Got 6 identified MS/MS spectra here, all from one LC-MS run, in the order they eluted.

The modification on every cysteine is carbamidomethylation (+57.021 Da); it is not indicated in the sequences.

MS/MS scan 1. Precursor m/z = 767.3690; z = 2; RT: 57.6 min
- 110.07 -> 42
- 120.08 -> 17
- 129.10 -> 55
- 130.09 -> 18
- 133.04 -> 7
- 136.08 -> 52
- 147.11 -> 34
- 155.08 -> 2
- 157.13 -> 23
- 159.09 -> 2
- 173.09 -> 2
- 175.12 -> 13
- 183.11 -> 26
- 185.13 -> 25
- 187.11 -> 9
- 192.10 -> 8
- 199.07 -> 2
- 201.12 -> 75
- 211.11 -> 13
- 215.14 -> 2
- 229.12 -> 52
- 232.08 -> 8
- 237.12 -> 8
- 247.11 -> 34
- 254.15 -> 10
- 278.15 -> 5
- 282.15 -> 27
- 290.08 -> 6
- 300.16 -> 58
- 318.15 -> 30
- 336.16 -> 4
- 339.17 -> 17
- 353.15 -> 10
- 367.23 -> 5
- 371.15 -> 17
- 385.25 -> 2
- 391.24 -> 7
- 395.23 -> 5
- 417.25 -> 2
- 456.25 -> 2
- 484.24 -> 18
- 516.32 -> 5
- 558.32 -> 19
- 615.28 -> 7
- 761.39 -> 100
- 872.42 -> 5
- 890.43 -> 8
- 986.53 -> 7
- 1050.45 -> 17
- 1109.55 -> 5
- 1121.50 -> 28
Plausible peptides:
  EVALACEPGSELMK	0.99
Explained peaks:
- 110.07 -> 42 <unknown>
- 120.08 -> 17 <unknown>
- 129.10 -> 55 <y1-H2O>
- 130.09 -> 18 <y1-NH3>
- 133.04 -> 7 <imm(C(cam))>
- 136.08 -> 52 <unknown>
- 147.11 -> 34 <y1>
- 155.08 -> 2 <internal-PG>
- 157.13 -> 23 <internal-AL-CO>
- 159.09 -> 2 <unknown>
- 173.09 -> 2 <unknown>
- 175.12 -> 13 <unknown>
- 183.11 -> 26 <unknown>
- 185.13 -> 25 <internal-AL>
- 187.11 -> 9 <unknown>
- 192.10 -> 8 <unknown>
- 199.07 -> 2 <unknown>
- 201.12 -> 75 <a2>
- 211.11 -> 13 <b2-H2O>
- 215.14 -> 2 <unknown>
- 229.12 -> 52 <b2>
- 232.08 -> 8 <internal-AC>
- 237.12 -> 8 <unknown>
- 247.11 -> 34 <unknown>
- 254.15 -> 10 <unknown>
- 278.15 -> 5 <y2>
- 282.15 -> 27 <b3-H2O>
- 290.08 -> 6 <internal-CE>
- 300.16 -> 58 <b3>
- 318.15 -> 30 <unknown>
- 336.16 -> 4 <unknown>
- 339.17 -> 17 <unknown>
- 353.15 -> 10 <unknown>
- 367.23 -> 5 <unknown>
- 371.15 -> 17 <internal-EPGS>
- 385.25 -> 2 <unknown>
- 391.24 -> 7 <y3>
- 395.23 -> 5 <b4-H2O>
- 417.25 -> 2 <unknown>
- 456.25 -> 2 <unknown>
- 484.24 -> 18 <internal-PGSEL>
- 516.32 -> 5 <unknown>
- 558.32 -> 19 <unknown>
- 615.28 -> 7 <internal-PGSELM>
- 761.39 -> 100 <y7>
- 872.42 -> 5 <y8-H2O>
- 890.43 -> 8 <y8>
- 986.53 -> 7 <unknown>
- 1050.45 -> 17 <y9>
- 1109.55 -> 5 <unknown>
- 1121.50 -> 28 <y10>

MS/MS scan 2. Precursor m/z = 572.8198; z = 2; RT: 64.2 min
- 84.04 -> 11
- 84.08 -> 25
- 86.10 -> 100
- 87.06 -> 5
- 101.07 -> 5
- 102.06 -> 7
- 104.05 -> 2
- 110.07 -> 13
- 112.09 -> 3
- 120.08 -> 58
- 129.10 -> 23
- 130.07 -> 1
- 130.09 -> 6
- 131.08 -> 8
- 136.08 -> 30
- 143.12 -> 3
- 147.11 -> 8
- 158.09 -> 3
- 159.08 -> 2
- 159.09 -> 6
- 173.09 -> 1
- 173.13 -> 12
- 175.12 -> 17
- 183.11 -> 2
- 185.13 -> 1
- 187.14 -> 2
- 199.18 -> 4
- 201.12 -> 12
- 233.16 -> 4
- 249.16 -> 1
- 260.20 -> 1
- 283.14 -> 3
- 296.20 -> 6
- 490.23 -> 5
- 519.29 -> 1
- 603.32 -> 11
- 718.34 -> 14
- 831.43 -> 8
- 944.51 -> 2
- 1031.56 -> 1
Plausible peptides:
  LSLLDLSNNR	0.99
Explained peaks:
- 84.04 -> 11 <unknown>
- 84.08 -> 25 <unknown>
- 86.10 -> 100 <imm(L/I)>
- 87.06 -> 5 <imm(N)>
- 101.07 -> 5 <unknown>
- 102.06 -> 7 <unknown>
- 104.05 -> 2 <unknown>
- 110.07 -> 13 <unknown>
- 112.09 -> 3 <imm(R-NH3)>
- 120.08 -> 58 <unknown>
- 129.10 -> 23 <unknown>
- 130.07 -> 1 <unknown>
- 130.09 -> 6 <unknown>
- 131.08 -> 8 <unknown>
- 136.08 -> 30 <unknown>
- 143.12 -> 3 <unknown>
- 147.11 -> 8 <unknown>
- 158.09 -> 3 <y1-NH3>
- 159.08 -> 2 <unknown>
- 159.09 -> 6 <unknown>
- 173.09 -> 1 <unknown>
- 173.13 -> 12 <a2>
- 175.12 -> 17 <y1>
- 183.11 -> 2 <b2-H2O>
- 185.13 -> 1 <unknown>
- 187.14 -> 2 <unknown>
- 199.18 -> 4 <unknown>
- 201.12 -> 12 <b2>
- 233.16 -> 4 <unknown>
- 249.16 -> 1 <unknown>
- 260.20 -> 1 <unknown>
- 283.14 -> 3 <unknown>
- 296.20 -> 6 <b3-H2O>
- 490.23 -> 5 <y4>
- 519.29 -> 1 <unknown>
- 603.32 -> 11 <y5>
- 718.34 -> 14 <y6>
- 831.43 -> 8 <y7>
- 944.51 -> 2 <y8>
- 1031.56 -> 1 <y9>

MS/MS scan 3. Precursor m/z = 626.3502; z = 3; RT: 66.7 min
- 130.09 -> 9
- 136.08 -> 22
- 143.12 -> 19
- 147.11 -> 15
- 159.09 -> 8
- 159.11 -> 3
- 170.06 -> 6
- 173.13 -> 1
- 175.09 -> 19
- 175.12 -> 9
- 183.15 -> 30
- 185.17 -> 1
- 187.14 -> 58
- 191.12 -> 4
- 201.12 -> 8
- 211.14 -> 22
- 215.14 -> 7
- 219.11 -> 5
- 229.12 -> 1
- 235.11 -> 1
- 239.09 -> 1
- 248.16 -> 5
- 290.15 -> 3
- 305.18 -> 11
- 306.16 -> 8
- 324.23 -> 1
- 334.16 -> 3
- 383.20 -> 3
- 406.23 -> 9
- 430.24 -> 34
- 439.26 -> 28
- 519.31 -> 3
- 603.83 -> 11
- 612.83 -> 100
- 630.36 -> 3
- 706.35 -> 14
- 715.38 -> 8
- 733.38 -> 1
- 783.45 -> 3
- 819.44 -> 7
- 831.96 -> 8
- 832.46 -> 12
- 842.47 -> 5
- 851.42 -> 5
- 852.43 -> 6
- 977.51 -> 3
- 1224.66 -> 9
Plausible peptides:
  TLPLLDPREPPELTGTK	0.99
Explained peaks:
- 130.09 -> 9 <y1-NH3>
- 136.08 -> 22 <unknown>
- 143.12 -> 19 <unknown>
- 147.11 -> 15 <y1>
- 159.09 -> 8 <unknown>
- 159.11 -> 3 <unknown>
- 170.06 -> 6 <unknown>
- 173.13 -> 1 <unknown>
- 175.09 -> 19 <unknown>
- 175.12 -> 9 <unknown>
- 183.15 -> 30 <internal-LP-CO>
- 185.17 -> 1 <unknown>
- 187.14 -> 58 <a2>
- 191.12 -> 4 <unknown>
- 201.12 -> 8 <internal-LD-CO>
- 211.14 -> 22 <internal-LP>
- 215.14 -> 7 <b2>
- 219.11 -> 5 <unknown>
- 229.12 -> 1 <internal-LD>
- 235.11 -> 1 <unknown>
- 239.09 -> 1 <unknown>
- 248.16 -> 5 <y2>
- 290.15 -> 3 <unknown>
- 305.18 -> 11 <y3>
- 306.16 -> 8 <unknown>
- 324.23 -> 1 <internal-LPL>
- 334.16 -> 3 <unknown>
- 383.20 -> 3 <internal-PRE>
- 406.23 -> 9 <y4>
- 430.24 -> 34 <unknown>
- 439.26 -> 28 <internal-PLLD>
- 519.31 -> 3 <y5>
- 603.83 -> 11 <y11-H2O^2>
- 612.83 -> 100 <y11^2>
- 630.36 -> 3 <unknown>
- 706.35 -> 14 <internal-PREPPE>
- 715.38 -> 8 <unknown>
- 733.38 -> 1 <unknown>
- 783.45 -> 3 <y14^2>
- 819.44 -> 7 <unknown>
- 831.96 -> 8 <y15^2>
- 832.46 -> 12 <y15^2 isotope>
- 842.47 -> 5 <y8>
- 851.42 -> 5 <unknown>
- 852.43 -> 6 <unknown>
- 977.51 -> 3 <unknown>
- 1224.66 -> 9 <y11>

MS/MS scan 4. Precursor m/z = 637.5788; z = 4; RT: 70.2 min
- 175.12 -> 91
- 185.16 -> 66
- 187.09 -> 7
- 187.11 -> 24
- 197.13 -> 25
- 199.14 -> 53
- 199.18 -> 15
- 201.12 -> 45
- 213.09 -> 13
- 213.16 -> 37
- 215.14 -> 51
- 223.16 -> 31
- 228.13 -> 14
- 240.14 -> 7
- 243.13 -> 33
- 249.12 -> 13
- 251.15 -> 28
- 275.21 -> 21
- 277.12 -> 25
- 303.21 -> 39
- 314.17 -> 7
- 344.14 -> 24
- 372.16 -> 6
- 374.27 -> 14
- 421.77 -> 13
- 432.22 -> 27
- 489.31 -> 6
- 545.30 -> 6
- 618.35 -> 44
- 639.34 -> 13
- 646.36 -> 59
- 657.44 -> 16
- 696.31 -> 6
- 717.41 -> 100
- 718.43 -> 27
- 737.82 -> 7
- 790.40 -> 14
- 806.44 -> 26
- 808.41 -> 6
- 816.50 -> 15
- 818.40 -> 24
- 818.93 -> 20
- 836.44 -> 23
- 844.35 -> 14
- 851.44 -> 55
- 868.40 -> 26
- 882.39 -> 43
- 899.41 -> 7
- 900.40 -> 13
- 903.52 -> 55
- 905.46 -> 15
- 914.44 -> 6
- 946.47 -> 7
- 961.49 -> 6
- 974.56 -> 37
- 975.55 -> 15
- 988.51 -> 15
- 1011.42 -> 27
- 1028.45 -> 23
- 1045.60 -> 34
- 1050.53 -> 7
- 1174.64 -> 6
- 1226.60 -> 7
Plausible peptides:
  VVQQNREGWEFEAASVVEDVKK	0.99
Explained peaks:
- 175.12 -> 91 <unknown>
- 185.16 -> 66 <unknown>
- 187.09 -> 7 <unknown>
- 187.11 -> 24 <unknown>
- 197.13 -> 25 <unknown>
- 199.14 -> 53 <b2>
- 199.18 -> 15 <unknown>
- 201.12 -> 45 <unknown>
- 213.09 -> 13 <unknown>
- 213.16 -> 37 <unknown>
- 215.14 -> 51 <unknown>
- 223.16 -> 31 <unknown>
- 228.13 -> 14 <unknown>
- 240.14 -> 7 <unknown>
- 243.13 -> 33 <unknown>
- 249.12 -> 13 <unknown>
- 251.15 -> 28 <unknown>
- 275.21 -> 21 <y2>
- 277.12 -> 25 <unknown>
- 303.21 -> 39 <unknown>
- 314.17 -> 7 <unknown>
- 344.14 -> 24 <unknown>
- 372.16 -> 6 <unknown>
- 374.27 -> 14 <y3>
- 421.77 -> 13 <unknown>
- 432.22 -> 27 <unknown>
- 489.31 -> 6 <y4>
- 545.30 -> 6 <unknown>
- 618.35 -> 44 <y5>
- 639.34 -> 13 <unknown>
- 646.36 -> 59 <unknown>
- 657.44 -> 16 <unknown>
- 696.31 -> 6 <unknown>
- 717.41 -> 100 <y6>
- 718.43 -> 27 <unknown>
- 737.82 -> 7 <unknown>
- 790.40 -> 14 <unknown>
- 806.44 -> 26 <unknown>
- 808.41 -> 6 <unknown>
- 816.50 -> 15 <unknown>
- 818.40 -> 24 <unknown>
- 818.93 -> 20 <y14^2>
- 836.44 -> 23 <b7-H2O>
- 844.35 -> 14 <unknown>
- 851.44 -> 55 <unknown>
- 868.40 -> 26 <unknown>
- 882.39 -> 43 <unknown>
- 899.41 -> 7 <unknown>
- 900.40 -> 13 <unknown>
- 903.52 -> 55 <y8>
- 905.46 -> 15 <unknown>
- 914.44 -> 6 <unknown>
- 946.47 -> 7 <unknown>
- 961.49 -> 6 <unknown>
- 974.56 -> 37 <y9>
- 975.55 -> 15 <unknown>
- 988.51 -> 15 <unknown>
- 1011.42 -> 27 <unknown>
- 1028.45 -> 23 <unknown>
- 1045.60 -> 34 <y10>
- 1050.53 -> 7 <unknown>
- 1174.64 -> 6 <y11>
- 1226.60 -> 7 <b10>

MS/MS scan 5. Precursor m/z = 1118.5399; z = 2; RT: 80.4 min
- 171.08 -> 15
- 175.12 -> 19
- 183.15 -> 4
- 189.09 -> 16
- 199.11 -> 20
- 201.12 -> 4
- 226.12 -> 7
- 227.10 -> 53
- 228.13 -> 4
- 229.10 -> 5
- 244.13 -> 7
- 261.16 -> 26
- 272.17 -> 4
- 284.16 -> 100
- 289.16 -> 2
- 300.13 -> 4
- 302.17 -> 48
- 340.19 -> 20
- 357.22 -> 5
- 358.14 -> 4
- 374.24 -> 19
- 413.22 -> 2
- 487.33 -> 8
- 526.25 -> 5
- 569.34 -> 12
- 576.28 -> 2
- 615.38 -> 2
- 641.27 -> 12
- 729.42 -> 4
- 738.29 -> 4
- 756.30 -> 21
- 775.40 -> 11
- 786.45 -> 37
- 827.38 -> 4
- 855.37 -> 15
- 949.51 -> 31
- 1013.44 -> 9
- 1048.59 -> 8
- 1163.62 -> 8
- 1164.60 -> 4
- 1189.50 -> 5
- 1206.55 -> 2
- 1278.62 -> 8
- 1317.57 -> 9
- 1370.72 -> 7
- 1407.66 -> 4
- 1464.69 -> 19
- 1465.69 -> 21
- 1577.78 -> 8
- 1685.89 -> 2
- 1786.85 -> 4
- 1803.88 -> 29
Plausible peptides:
  TSLMPELGEDDVYGNQILNK	0.99
Explained peaks:
- 171.08 -> 15 <b2-H2O>
- 175.12 -> 19 <unknown>
- 183.15 -> 4 <unknown>
- 189.09 -> 16 <b2>
- 199.11 -> 20 <internal-PE-CO>
- 201.12 -> 4 <internal-SL>
- 226.12 -> 7 <unknown>
- 227.10 -> 53 <internal-PE>
- 228.13 -> 4 <internal-LN>
- 229.10 -> 5 <internal-MP>
- 244.13 -> 7 <y2-NH3>
- 261.16 -> 26 <y2>
- 272.17 -> 4 <unknown>
- 284.16 -> 100 <b3-H2O>
- 289.16 -> 2 <unknown>
- 300.13 -> 4 <internal-GNQ>
- 302.17 -> 48 <b3>
- 340.19 -> 20 <internal-PEL>
- 357.22 -> 5 <y3-NH3>
- 358.14 -> 4 <internal-MPE>
- 374.24 -> 19 <y3>
- 413.22 -> 2 <internal-GNQI>
- 487.33 -> 8 <y4>
- 526.25 -> 5 <internal-PELGE>
- 569.34 -> 12 <unknown>
- 576.28 -> 2 <unknown>
- 615.38 -> 2 <y5>
- 641.27 -> 12 <unknown>
- 729.42 -> 4 <y6>
- 738.29 -> 4 <unknown>
- 756.30 -> 21 <unknown>
- 775.40 -> 11 <unknown>
- 786.45 -> 37 <y7>
- 827.38 -> 4 <unknown>
- 855.37 -> 15 <unknown>
- 949.51 -> 31 <y8>
- 1013.44 -> 9 <unknown>
- 1048.59 -> 8 <y9>
- 1163.62 -> 8 <y10>
- 1164.60 -> 4 <unknown>
- 1189.50 -> 5 <unknown>
- 1206.55 -> 2 <unknown>
- 1278.62 -> 8 <y11>
- 1317.57 -> 9 <unknown>
- 1370.72 -> 7 <unknown>
- 1407.66 -> 4 <y12>
- 1464.69 -> 19 <y13>
- 1465.69 -> 21 <y13 isotope>
- 1577.78 -> 8 <y14>
- 1685.89 -> 2 <unknown>
- 1786.85 -> 4 <y16-NH3>
- 1803.88 -> 29 <y16>

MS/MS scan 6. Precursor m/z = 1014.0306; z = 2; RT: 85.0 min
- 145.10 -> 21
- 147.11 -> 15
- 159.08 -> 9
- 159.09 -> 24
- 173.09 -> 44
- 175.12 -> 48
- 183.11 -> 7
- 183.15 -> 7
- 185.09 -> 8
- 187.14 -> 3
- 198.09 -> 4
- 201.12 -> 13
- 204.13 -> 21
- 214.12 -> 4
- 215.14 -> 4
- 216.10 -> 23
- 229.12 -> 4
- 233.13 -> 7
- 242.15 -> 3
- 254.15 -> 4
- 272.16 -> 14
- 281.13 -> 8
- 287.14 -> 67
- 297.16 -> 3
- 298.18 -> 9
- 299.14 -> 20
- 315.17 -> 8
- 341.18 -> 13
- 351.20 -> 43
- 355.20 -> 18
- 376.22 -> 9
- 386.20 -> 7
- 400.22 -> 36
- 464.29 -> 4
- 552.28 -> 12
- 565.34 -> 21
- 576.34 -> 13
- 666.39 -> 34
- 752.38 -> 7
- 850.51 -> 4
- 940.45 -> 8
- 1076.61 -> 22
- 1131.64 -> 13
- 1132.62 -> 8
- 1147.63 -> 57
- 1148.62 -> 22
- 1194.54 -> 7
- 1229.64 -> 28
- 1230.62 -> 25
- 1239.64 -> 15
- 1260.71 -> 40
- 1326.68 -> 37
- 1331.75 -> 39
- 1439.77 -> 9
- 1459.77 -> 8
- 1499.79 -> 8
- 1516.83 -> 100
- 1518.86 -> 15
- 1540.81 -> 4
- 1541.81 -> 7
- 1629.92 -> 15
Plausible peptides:
  TAVNTTLSGCTAALTTLFGK	0.99
Explained peaks:
- 145.10 -> 21 <a2>
- 147.11 -> 15 <y1>
- 159.08 -> 9 <unknown>
- 159.09 -> 24 <unknown>
- 173.09 -> 44 <b2>
- 175.12 -> 48 <unknown>
- 183.11 -> 7 <unknown>
- 183.15 -> 7 <unknown>
- 185.09 -> 8 <unknown>
- 187.14 -> 3 <unknown>
- 198.09 -> 4 <unknown>
- 201.12 -> 13 <unknown>
- 204.13 -> 21 <y2>
- 214.12 -> 4 <unknown>
- 215.14 -> 4 <unknown>
- 216.10 -> 23 <unknown>
- 229.12 -> 4 <unknown>
- 233.13 -> 7 <unknown>
- 242.15 -> 3 <unknown>
- 254.15 -> 4 <b3-H2O>
- 272.16 -> 14 <b3>
- 281.13 -> 8 <unknown>
- 287.14 -> 67 <unknown>
- 297.16 -> 3 <internal-VNT-H2O>
- 298.18 -> 9 <unknown>
- 299.14 -> 20 <unknown>
- 315.17 -> 8 <internal-VNT>
- 341.18 -> 13 <unknown>
- 351.20 -> 43 <y3>
- 355.20 -> 18 <unknown>
- 376.22 -> 9 <unknown>
- 386.20 -> 7 <b4>
- 400.22 -> 36 <unknown>
- 464.29 -> 4 <y4>
- 552.28 -> 12 <unknown>
- 565.34 -> 21 <y5>
- 576.34 -> 13 <unknown>
- 666.39 -> 34 <y6>
- 752.38 -> 7 <unknown>
- 850.51 -> 4 <y8>
- 940.45 -> 8 <unknown>
- 1076.61 -> 22 <unknown>
- 1131.64 -> 13 <unknown>
- 1132.62 -> 8 <unknown>
- 1147.63 -> 57 <unknown>
- 1148.62 -> 22 <unknown>
- 1194.54 -> 7 <unknown>
- 1229.64 -> 28 <unknown>
- 1230.62 -> 25 <unknown>
- 1239.64 -> 15 <y12>
- 1260.71 -> 40 <unknown>
- 1326.68 -> 37 <y13>
- 1331.75 -> 39 <unknown>
- 1439.77 -> 9 <y14>
- 1459.77 -> 8 <unknown>
- 1499.79 -> 8 <unknown>
- 1516.83 -> 100 <unknown>
- 1518.86 -> 15 <unknown>
- 1540.81 -> 4 <y15>
- 1541.81 -> 7 <unknown>
- 1629.92 -> 15 <unknown>

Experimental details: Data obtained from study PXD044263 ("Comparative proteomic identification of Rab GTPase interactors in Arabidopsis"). The sample analysed here came from Arabidopsis thaliana. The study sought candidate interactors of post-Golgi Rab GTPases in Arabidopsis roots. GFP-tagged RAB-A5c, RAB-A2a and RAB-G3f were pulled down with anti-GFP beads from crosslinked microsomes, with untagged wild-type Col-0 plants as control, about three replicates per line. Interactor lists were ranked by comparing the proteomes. Digestion enzyme: trypsin. The instrument in this experiment was Q Exactive.